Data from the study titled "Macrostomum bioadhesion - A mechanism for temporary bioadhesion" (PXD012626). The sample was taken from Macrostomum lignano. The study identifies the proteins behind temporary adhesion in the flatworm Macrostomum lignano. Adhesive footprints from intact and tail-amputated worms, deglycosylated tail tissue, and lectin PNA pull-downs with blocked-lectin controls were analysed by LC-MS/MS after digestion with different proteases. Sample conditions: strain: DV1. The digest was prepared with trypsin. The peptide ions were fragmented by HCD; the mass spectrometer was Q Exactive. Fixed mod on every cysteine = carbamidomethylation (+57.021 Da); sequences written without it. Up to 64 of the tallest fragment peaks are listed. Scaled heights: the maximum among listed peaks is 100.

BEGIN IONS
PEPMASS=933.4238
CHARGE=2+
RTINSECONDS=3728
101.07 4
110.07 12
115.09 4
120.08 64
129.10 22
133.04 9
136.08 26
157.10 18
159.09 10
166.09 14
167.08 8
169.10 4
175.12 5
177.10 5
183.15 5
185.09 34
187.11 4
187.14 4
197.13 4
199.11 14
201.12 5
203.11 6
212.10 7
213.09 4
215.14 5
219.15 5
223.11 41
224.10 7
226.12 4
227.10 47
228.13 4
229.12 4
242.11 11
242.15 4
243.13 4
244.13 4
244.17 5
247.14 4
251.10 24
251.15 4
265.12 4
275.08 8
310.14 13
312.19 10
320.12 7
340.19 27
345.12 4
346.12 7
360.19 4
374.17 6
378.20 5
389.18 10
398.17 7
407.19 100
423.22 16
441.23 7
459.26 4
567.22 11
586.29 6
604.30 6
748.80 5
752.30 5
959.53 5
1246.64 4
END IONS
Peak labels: 166.09 y1 +F, 223.11 y2 +G, 310.14 y3 +S, 407.19 y4 +P, 567.22 y5 +C, 752.30 y8 +AGG, 251.10 b2 +SY, 398.17 b3 +F, 389.18 y4-H2O, 157.10 PS-CO internal, 167.08 PS-H2O internal, 185.09 PS internal, 187.14 IT-CO internal, 197.13 IT-H2O internal, 199.11 PE-CO internal, 215.14 IT internal, 224.10 PSG-H2O internal, 227.10 PE internal, 242.11 PSG internal, 242.15 LAG internal, 243.13 EI internal, 265.12 TY internal, 275.08 GGC internal, 340.19 PEI internal, 345.12 CPS internal, 346.12 AGGC internal, 360.19 ITY-H2O internal, 374.17 FPE internal, 378.20 ITY internal, 441.23 PEIT internal, 604.30 PEITY internal, 120.08 immonium F, 133.04 immonium C(cam), 136.08 immonium Y
Best candidate: SYFPEITYLAGGCPSGF [confident, 99%]
Modified residues: only the fixed ones | Theoretical neutral mass: 1864.8342 Da | Explained intensity: 75% | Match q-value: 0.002 | Measured neutral mass: 1864.833 Da | Residues whose order the peaks leave open: S1-Y2, P4-L9, A10-G12